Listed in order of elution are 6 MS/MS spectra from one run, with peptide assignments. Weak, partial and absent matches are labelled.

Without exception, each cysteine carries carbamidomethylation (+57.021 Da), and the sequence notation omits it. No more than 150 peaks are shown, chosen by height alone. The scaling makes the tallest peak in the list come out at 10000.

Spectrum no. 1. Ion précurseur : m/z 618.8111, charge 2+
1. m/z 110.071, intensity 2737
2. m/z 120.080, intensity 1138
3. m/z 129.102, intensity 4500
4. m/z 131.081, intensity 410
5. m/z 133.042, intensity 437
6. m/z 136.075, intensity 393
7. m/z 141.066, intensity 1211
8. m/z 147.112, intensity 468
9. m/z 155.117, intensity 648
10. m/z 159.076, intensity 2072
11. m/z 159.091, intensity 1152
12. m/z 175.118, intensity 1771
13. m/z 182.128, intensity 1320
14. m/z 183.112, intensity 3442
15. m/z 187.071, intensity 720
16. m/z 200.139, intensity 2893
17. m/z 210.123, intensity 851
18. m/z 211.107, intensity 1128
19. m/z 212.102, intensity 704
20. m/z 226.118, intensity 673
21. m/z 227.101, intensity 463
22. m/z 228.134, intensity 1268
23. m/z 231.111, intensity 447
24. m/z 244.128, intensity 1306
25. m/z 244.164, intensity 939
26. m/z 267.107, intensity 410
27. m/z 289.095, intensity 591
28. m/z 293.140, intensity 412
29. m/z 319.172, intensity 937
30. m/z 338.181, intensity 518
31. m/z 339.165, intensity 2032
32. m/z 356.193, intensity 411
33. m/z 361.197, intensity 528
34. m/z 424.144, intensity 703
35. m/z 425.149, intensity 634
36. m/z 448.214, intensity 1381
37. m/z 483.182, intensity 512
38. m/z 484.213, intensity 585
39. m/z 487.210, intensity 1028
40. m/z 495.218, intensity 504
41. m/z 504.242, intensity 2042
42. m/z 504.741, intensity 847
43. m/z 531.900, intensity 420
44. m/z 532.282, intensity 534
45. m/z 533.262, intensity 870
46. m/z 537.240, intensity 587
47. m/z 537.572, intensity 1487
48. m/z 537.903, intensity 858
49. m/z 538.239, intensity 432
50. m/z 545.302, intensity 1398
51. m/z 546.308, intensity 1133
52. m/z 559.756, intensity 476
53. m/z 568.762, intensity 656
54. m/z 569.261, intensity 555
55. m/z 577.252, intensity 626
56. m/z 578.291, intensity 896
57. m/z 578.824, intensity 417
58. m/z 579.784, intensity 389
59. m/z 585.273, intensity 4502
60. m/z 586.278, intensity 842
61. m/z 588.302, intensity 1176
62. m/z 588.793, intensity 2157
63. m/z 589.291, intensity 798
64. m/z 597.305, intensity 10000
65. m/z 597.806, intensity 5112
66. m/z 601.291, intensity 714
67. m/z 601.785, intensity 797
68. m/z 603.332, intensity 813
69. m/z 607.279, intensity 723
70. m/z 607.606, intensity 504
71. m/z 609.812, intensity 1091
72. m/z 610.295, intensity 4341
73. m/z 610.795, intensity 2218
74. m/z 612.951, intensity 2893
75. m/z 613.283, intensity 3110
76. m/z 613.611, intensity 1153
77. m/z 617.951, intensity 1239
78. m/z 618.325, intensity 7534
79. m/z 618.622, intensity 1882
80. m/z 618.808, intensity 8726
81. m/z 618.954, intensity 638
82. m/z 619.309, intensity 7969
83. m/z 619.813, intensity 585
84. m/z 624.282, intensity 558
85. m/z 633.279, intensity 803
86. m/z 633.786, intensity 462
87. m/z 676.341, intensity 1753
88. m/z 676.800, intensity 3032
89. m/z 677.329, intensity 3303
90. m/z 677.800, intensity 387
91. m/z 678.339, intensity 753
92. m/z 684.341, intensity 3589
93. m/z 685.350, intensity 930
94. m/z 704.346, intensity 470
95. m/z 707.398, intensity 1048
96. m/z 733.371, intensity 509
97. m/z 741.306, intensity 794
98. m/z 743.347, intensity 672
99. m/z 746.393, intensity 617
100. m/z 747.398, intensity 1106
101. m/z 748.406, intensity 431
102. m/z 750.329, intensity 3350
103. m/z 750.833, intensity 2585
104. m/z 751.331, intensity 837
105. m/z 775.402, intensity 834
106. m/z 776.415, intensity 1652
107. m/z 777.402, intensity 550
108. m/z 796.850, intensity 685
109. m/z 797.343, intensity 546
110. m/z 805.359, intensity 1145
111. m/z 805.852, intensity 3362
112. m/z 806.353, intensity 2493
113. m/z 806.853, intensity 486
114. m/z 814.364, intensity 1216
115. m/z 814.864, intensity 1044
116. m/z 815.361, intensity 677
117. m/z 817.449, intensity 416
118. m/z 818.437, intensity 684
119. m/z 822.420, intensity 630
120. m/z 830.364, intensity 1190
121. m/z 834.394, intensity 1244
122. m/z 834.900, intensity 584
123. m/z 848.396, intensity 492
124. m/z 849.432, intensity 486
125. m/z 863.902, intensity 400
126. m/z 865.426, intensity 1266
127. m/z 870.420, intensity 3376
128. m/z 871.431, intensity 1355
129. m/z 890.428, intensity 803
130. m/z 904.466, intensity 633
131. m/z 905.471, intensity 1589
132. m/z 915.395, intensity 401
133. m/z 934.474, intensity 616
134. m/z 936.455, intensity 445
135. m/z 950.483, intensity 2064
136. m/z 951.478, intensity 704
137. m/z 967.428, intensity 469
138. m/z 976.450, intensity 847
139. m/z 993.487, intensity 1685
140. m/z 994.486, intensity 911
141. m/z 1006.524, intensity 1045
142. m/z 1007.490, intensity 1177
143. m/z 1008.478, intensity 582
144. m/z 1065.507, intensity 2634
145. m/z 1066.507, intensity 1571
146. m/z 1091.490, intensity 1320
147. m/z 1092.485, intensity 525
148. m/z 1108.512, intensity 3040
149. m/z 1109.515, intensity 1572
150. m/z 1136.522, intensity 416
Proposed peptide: KDGADFAK[+43.0058]WR
How sure: 75%
Other candidates: none
Fragment ions: 120.080 [F immonium] | 159.091 [W immonium] | 175.118 [y1] | 226.118 [b2-H2O] | 227.101 [b2-NH3] | 244.128 [b2] | 361.197 [y2] | 487.210 [b5] | 603.332 [y4] | 610.295 [precursor-NH3++] | 610.795 [precursor-NH3++ isotope] | 618.808 [precursor++] | 619.309 [precursor++ isotope] | 619.813 [precursor++ 2nd isotope] | 733.371 [y5-NH3] | 848.396 [y6-NH3] | 865.426 [y6] | 936.455 [y7] | 976.450 [y8-NH3] | 993.487 [y8] | 994.486 [y8 isotope] | 1091.490 [y9-NH3] | 1092.485 [y9-NH3 isotope] | 1108.512 [y9] | 1109.515 [y9 isotope]

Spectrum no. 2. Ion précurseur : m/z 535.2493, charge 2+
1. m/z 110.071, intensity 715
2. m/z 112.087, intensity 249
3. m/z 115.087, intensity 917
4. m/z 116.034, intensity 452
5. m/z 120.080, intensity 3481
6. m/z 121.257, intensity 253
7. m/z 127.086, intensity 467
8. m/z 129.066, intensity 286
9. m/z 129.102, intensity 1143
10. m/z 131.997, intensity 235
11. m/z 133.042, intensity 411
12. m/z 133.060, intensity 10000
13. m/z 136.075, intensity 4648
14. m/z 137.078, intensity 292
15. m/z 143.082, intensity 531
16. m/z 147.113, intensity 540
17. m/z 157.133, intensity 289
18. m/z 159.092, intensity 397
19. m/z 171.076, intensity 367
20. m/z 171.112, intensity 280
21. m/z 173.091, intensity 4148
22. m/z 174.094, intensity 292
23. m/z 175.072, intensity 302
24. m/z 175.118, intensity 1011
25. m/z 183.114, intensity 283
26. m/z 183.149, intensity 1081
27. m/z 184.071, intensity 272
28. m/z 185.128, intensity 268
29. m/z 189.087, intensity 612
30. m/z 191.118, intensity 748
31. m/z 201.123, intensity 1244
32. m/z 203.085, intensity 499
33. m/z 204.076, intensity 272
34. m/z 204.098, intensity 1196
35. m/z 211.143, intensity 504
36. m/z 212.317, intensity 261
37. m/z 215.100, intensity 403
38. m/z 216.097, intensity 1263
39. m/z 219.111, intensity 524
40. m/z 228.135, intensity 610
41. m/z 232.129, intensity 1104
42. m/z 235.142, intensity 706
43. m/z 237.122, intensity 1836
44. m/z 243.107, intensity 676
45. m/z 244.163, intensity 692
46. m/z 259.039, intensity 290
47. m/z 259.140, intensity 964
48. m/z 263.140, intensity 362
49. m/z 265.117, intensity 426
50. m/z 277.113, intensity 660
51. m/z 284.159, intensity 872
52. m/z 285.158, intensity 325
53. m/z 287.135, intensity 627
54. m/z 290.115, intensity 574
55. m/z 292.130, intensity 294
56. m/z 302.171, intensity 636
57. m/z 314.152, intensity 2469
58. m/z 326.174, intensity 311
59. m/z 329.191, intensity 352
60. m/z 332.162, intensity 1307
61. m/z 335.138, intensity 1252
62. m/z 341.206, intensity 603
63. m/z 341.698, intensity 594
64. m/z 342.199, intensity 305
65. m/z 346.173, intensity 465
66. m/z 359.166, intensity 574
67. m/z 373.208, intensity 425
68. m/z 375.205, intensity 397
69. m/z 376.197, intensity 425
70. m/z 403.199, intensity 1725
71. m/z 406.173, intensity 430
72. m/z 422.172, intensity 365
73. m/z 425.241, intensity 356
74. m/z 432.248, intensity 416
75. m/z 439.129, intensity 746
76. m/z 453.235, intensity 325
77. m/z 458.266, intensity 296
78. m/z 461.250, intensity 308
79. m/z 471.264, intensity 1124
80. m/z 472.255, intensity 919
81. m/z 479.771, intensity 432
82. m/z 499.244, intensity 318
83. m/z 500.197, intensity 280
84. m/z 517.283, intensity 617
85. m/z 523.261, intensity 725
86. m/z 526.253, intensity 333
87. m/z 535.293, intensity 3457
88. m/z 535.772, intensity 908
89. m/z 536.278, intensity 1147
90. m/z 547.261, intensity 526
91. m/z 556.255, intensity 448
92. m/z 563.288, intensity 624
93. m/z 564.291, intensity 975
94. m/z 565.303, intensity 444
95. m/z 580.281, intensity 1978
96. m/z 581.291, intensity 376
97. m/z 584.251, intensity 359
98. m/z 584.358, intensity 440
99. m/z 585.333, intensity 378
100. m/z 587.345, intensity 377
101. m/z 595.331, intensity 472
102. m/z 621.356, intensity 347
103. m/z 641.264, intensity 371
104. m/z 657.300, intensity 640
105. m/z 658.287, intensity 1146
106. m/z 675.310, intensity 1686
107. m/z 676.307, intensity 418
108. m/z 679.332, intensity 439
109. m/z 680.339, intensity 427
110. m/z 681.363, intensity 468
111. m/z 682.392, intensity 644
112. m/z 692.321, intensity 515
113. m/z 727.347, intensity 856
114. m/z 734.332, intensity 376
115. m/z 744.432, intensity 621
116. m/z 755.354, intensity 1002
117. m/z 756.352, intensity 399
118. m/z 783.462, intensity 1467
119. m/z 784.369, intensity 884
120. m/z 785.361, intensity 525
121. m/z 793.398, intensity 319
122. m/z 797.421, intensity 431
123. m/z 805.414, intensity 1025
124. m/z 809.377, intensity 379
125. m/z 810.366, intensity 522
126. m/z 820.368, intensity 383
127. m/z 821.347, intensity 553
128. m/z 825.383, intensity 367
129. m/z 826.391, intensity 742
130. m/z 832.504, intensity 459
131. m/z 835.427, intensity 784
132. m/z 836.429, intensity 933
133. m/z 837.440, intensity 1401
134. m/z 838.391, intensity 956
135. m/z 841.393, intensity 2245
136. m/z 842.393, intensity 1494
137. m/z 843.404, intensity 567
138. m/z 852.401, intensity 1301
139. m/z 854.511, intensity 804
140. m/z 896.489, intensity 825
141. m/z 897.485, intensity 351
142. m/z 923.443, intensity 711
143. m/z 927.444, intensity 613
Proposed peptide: TSLMNQYVN
How sure: 99%
Other candidates: none
Protein match: Ras-related protein Rab-7a (RAB7A, P51149) | Cleavage: one end was not made by the enzyme
Fragment ions: 116.034 [y1-NH3] | 133.060 [y1] | 136.075 [Y immonium] | 137.078 [Y immonium isotope] | 171.076 [b2-H2O] | 189.087 [b2] | 215.100 [y2-NH3] | 232.129 [y2] | 284.159 [b3-H2O] | 302.171 [b3] | 314.152 [internal SLM-H2O] | 332.162 [internal SLM] | 406.173 [internal NQY] | 523.261 [y4] | 526.253 [precursor-H2O++] | 547.261 [b5] | 657.300 [b6-H2O] | 658.287 [b6-NH3] | 675.310 [b6] | 676.307 [b6 isotope] | 820.368 [b7-H2O] | 821.347 [b7-NH3] | 838.391 [b7]

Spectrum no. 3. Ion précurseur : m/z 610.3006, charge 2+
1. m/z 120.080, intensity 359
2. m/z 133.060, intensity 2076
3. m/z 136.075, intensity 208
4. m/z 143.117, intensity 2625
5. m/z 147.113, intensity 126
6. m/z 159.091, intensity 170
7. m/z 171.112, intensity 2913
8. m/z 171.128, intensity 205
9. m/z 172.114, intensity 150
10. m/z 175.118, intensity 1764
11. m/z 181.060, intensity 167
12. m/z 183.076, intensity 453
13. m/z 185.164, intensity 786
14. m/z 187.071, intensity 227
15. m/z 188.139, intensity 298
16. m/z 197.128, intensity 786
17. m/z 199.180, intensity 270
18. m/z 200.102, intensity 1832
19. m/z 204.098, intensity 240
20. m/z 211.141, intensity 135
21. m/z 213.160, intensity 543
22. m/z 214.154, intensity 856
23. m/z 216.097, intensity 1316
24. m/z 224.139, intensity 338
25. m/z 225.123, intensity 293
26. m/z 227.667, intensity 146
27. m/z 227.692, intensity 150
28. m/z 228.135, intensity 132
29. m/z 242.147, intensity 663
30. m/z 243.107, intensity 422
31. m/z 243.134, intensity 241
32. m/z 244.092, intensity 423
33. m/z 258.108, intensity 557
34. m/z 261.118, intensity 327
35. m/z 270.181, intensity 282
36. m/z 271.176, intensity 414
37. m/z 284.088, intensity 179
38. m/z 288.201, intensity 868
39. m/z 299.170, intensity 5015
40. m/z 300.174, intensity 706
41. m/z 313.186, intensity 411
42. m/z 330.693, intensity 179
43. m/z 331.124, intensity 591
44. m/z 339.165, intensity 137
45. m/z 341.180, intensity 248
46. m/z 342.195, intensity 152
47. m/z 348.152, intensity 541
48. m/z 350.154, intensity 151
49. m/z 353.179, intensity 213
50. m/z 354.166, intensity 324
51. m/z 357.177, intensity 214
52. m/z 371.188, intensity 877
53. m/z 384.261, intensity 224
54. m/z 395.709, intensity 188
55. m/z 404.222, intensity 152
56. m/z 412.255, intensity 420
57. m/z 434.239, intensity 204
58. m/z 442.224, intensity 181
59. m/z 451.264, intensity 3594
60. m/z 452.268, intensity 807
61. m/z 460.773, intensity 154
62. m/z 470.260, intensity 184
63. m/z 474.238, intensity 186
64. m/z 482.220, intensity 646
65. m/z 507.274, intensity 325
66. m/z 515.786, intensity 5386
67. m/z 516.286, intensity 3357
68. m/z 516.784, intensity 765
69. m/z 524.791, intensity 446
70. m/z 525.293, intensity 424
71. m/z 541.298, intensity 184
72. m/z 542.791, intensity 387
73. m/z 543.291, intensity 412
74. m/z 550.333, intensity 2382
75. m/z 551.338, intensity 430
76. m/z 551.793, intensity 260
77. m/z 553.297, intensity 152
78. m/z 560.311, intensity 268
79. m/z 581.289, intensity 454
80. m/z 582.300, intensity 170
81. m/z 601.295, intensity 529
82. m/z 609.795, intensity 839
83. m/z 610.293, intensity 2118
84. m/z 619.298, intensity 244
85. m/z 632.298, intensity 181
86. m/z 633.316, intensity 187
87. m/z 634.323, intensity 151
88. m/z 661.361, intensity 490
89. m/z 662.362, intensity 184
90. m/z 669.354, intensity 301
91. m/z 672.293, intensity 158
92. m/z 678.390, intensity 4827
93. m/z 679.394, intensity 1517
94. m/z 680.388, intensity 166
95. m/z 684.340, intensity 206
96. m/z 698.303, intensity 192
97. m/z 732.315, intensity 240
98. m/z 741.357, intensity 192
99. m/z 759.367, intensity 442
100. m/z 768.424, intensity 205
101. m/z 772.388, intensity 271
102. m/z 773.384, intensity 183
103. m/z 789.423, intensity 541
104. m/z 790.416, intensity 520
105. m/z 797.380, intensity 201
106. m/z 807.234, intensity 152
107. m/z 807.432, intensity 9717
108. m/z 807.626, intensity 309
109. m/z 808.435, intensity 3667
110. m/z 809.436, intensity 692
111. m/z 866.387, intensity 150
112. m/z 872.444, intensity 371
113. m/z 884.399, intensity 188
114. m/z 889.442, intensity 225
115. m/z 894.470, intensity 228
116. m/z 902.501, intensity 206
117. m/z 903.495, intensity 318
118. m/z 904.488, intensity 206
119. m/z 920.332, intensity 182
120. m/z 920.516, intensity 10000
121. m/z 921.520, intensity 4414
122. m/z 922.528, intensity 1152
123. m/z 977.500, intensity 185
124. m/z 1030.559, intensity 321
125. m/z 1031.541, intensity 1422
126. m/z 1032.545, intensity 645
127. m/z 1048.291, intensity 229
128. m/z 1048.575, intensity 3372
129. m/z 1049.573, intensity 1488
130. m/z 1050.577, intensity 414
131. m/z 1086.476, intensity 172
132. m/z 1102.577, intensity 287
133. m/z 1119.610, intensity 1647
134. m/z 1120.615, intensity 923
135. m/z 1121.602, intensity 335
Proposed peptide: VLGEAMTGISQN
How sure: 90%
Other candidates: none
Protein match: Talin-1 (TLN1, Q9Y490) | Cleavage: one end was not made by the enzyme
Fragment ions: 133.060 [y1] | 185.164 [a2] | 213.160 [b2] | 243.107 [y2-H2O] | 244.092 [y2-NH3] | 261.118 [y2] | 270.181 [b3] | 331.124 [y3-NH3] | 348.152 [y3] | 470.260 [b5] | 601.295 [b6] | 619.298 [y6] | 684.340 [b7-H2O] | 741.357 [b8-H2O] | 759.367 [b8] | 872.444 [b9]

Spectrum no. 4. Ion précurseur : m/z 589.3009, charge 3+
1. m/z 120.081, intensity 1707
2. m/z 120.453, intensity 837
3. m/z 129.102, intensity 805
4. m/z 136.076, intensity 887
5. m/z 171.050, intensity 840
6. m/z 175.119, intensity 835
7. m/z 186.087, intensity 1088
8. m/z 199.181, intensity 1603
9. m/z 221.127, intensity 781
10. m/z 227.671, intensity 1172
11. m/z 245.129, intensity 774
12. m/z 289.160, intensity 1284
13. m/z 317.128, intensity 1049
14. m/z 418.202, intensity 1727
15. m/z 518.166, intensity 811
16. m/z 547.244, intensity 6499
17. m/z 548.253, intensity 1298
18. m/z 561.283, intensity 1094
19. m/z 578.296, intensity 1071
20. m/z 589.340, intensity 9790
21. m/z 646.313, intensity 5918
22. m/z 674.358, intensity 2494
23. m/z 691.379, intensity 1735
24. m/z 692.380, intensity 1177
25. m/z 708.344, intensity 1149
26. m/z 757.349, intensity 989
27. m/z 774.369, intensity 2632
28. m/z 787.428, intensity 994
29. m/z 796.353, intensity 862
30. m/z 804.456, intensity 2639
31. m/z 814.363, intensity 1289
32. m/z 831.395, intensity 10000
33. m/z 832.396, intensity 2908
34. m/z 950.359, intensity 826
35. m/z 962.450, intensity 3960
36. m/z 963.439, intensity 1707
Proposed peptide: [+43.0058]-KGVSYLLMGQVEENR
How sure: 55%
Other candidates: K[+43.0058]GVSYLLMGQVEENR, probability 20%
The peaks do not settle the modification site.
Fragment ions (top candidate): 136.076 [Y immonium] | 175.119 [y1] | 186.087 [internal GQ] | 245.129 [internal LM] | 289.160 [y2] | 317.128 [internal MGQ] | 418.202 [y3] | 547.244 [y4] | 548.253 [y4 isotope] | 578.296 [b5] | 646.313 [y5] | 674.358 [b6-NH3] | 691.379 [b6] | 692.380 [b6 isotope] | 757.349 [y6-NH3] | 774.369 [y6] | 787.428 [b7-NH3] | 804.456 [b7] | 814.363 [y7-NH3] | 831.395 [y7] | 832.396 [y7 isotope]

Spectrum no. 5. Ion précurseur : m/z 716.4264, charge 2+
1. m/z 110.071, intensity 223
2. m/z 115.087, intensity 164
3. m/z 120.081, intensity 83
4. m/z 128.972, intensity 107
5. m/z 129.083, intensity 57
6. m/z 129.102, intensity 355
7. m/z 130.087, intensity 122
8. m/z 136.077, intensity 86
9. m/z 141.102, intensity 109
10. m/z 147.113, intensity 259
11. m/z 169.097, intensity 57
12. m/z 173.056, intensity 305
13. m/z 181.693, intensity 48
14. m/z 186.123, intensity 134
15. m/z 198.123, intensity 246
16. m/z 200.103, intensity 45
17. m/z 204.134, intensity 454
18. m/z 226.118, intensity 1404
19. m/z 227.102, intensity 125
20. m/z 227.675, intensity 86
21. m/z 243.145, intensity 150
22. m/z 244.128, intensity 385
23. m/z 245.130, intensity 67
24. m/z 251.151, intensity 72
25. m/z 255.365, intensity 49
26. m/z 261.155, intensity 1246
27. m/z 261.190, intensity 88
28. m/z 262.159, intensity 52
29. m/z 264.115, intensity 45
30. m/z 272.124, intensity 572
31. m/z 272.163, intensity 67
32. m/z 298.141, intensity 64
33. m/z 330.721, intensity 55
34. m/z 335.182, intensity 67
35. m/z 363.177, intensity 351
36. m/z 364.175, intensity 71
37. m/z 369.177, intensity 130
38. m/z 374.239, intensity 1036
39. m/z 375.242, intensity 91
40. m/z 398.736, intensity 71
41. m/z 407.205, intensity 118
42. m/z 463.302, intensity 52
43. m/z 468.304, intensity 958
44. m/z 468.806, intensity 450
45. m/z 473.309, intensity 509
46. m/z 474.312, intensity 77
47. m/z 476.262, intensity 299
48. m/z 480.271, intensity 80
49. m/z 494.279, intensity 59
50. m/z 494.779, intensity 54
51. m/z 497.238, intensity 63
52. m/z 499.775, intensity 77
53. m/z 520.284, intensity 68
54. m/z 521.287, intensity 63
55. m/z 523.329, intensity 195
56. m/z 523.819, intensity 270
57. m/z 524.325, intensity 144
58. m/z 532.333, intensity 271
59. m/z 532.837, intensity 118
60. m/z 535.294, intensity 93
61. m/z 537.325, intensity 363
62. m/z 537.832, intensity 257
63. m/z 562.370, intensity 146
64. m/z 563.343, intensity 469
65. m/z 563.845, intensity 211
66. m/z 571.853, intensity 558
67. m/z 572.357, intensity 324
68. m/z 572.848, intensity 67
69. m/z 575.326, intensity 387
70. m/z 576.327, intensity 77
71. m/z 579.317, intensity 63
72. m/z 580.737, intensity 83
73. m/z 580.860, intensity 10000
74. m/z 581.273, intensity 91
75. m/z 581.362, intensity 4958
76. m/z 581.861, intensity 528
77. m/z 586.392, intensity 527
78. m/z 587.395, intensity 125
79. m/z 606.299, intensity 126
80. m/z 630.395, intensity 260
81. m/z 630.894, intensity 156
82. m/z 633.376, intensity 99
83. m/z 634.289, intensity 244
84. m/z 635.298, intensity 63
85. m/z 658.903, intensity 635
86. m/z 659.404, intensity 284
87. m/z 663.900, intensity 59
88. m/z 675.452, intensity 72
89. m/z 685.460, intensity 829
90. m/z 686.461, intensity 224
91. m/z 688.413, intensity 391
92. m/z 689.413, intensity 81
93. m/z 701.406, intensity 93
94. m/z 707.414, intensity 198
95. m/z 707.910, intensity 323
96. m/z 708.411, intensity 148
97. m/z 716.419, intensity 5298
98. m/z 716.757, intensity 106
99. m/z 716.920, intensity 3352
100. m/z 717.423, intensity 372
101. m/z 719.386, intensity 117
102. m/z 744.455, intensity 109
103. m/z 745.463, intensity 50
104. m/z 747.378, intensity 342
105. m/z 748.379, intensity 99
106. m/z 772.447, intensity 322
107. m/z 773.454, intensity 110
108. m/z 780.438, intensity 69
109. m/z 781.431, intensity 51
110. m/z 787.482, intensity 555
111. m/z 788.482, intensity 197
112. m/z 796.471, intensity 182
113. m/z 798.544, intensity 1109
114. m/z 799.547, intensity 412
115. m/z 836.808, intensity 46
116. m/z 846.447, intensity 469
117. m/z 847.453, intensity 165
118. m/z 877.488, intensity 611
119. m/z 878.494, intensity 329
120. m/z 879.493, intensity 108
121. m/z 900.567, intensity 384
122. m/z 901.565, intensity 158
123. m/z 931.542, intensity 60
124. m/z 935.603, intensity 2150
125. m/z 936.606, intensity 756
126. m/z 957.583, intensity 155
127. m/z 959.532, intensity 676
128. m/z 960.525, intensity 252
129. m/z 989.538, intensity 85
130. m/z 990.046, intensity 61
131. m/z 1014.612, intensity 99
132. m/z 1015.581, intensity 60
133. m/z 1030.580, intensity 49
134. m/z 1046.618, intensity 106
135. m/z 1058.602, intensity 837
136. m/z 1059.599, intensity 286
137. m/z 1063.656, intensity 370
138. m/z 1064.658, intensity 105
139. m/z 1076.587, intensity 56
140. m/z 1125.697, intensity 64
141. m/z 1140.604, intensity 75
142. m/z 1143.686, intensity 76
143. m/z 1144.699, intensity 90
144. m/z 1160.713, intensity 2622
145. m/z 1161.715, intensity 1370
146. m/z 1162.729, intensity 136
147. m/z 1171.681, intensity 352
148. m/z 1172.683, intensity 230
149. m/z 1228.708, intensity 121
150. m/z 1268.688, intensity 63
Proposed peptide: DGVPQHLVLVLGGK
How sure: 90%
Other candidates: none
Protein match: Collagen alpha-3(VI) chain (COL6A3, P12111) | Cleavage: one end was not made by the enzyme
Fragment ions: 110.071 [H immonium] | 129.102 [y1-H2O] | 130.087 [y1-NH3] | 147.113 [y1] | 173.056 [b2] | 186.123 [y2-H2O] | 198.123 [internal PQ-CO] | 204.134 [y2] | 226.118 [internal PQ] | 243.145 [y3-H2O] | 244.128 [a3] | 245.130 [a3 isotope] | 251.151 [internal HL] | 261.155 [y3] | 262.159 [y3 isotope] | 272.124 [b3] | 363.177 [internal PQH] | 369.177 [b4] | 374.239 [y4] | 375.242 [y4 isotope] | 463.302 [internal HLVL] | 468.304 [y9++] | 468.806 [y9++ isotope] | 473.309 [y5] | 474.312 [y5 isotope] | 476.262 [internal PQHL] | 480.271 [b9++] | 497.238 [b5] | 523.819 [y10-NH3++] | 524.325 [y10-NH3++ isotope] | 532.333 [y10++] | 532.837 [y10++ isotope] | 575.326 [internal PQHLV] | 576.327 [internal PQHLV isotope] | 580.860 [y11++] | 581.362 [y11++ isotope] | 581.861 [y11++ 2nd isotope] | 586.392 [y6] | 587.395 [y6 isotope] | 606.299 [a6] | 630.395 [y12++] | 630.894 [y12++ isotope] | 634.289 [b6] | 635.298 [b6 isotope] | 658.903 [y13++] | 659.404 [y13++ isotope] | 685.460 [y7] | 686.461 [y7 isotope] | 688.413 [internal PQHLVL] | 689.413 [internal PQHLVL isotope] | 707.414 [precursor-H2O++] | 707.910 [precursor-NH3++] | 708.411 [precursor-NH3++ isotope] | 716.419 [precursor++] | 716.920 [precursor++ isotope] | 717.423 [precursor++ 2nd isotope] | 719.386 [a7] | 747.378 [b7] | 748.379 [b7 isotope] | 798.544 [y8] | 799.547 [y8 isotope] | 846.447 [b8] | 847.453 [b8 isotope] | 935.603 [y9] | 936.606 [y9 isotope] | 959.532 [b9] | 1058.602 [b10] | 1059.599 [b10 isotope] | 1063.656 [y10] | 1064.658 [y10 isotope] | 1143.686 [y11-NH3] | 1144.699 [y11-NH3 isotope] | 1160.713 [y11] | 1161.715 [y11 isotope] | 1171.681 [b11] | 1172.683 [b11 isotope] | 1228.708 [b12] | 1268.688 [b13-NH3]

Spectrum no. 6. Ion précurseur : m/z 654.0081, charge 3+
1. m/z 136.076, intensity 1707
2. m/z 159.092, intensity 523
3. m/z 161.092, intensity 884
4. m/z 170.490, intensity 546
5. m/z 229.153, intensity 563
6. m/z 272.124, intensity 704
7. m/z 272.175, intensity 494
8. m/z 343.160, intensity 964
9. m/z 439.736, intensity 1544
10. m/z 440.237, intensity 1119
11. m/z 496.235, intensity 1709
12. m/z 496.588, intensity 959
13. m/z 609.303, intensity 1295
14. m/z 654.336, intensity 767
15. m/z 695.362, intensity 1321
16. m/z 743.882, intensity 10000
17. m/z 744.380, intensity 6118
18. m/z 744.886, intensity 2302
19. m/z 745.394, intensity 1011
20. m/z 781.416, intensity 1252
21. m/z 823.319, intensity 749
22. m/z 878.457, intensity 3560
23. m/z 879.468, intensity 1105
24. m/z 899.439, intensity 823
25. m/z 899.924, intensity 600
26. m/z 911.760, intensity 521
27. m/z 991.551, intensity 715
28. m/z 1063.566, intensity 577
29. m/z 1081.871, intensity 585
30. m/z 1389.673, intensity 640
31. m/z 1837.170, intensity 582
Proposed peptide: TSTALPPWDLPPQFHPR
How sure: 90%
Other candidates: none
Protein match: Pleckstrin homology domain-containing family O member 2 (PLEKHO2, Q8TD55) | Cleavage: one end was not made by the enzyme
Fragment ions: 159.092 [W immonium] | 161.092 [a2] | 272.124 [b3-H2O] | 272.175 [y2] | 343.160 [b4-H2O] | 439.736 [y7++] | 440.237 [y7++ isotope] | 609.303 [internal PPWDL] | 695.362 [y11++] | 743.882 [y12++] | 744.380 [y12++ isotope] | 744.886 [y12++ 2nd isotope] | 745.394 [y12++ 3rd isotope] | 781.416 [y6] | 878.457 [y7] | 879.468 [y7 isotope] | 991.551 [y8]

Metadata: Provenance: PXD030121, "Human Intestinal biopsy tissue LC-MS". Organism(s): Homo sapiens. Recorded for this sample: material: colon biopsy tissue; clinical group: severe ulcerative colitis; treatment: none (no infliximab history). The digestion used trypsin. For these measurements the instrument was Orbitrap Exploris 480 and fragmentation was done by HCD.